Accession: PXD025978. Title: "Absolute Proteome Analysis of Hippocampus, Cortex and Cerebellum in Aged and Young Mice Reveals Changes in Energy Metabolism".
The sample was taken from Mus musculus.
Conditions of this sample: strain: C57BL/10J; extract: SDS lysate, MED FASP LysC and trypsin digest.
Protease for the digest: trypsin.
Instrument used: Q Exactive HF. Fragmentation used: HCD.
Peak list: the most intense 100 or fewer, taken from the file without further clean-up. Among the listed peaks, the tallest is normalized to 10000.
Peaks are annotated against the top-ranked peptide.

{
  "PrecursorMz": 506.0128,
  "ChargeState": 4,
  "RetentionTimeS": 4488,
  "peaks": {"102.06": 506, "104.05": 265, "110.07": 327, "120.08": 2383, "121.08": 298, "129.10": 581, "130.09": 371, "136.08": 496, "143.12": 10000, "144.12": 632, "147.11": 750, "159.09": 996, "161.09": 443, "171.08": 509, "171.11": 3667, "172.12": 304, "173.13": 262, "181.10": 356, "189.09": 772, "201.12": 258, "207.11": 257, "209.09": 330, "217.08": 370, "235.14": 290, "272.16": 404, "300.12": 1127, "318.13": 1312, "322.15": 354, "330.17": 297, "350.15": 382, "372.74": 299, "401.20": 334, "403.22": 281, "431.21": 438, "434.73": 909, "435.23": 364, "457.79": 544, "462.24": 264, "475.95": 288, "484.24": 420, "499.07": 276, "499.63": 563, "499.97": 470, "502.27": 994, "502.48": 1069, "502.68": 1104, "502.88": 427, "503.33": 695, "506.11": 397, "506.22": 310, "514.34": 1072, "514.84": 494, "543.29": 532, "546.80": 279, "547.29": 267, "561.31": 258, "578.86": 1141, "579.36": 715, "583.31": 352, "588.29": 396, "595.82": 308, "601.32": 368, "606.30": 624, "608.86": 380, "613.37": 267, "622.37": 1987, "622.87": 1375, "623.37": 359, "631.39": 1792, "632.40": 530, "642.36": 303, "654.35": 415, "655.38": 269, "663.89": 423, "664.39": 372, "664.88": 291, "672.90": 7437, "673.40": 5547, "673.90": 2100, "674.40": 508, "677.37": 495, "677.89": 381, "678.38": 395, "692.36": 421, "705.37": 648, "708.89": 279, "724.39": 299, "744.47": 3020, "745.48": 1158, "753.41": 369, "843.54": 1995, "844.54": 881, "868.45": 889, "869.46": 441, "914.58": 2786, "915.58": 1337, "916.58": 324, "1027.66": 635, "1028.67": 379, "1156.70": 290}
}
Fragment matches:
147.11 y1
543.29 y5
642.36 y6
868.45 y8
434.73 y8^2
606.30 b5
705.37 b6
129.10 y1-18
130.09 y1-17
588.29 b5-18
677.37 a6
102.06 imm(E)
110.07 imm(H)
120.08 imm(F)
136.08 imm(Y)
159.09 imm(W)
121.08 imm(F) M+1
435.23 y8^2 M+1
869.46 y8 M+1
Proposed peptide: NRTFSVWYVPEVTGTHK - 90%
Modifications: none
Calculated mass: 2020.0167 Da
Precursor mass error: +2.7 ppm
Organism: Mus musculus
Order taken from the database: N1-S5, W7-V9, P10-E11, T13-H16
Probable second peptide in the scan: AVTSEIAVLQSRLK, charge 3, m/z 505.64; its peaks: b2 171.11, b3 272.16, y4 503.33, b6 601.32, y5 631.39, y6 744.47, y7 843.54, y8 914.58, y9 1027.66, y10 1156.70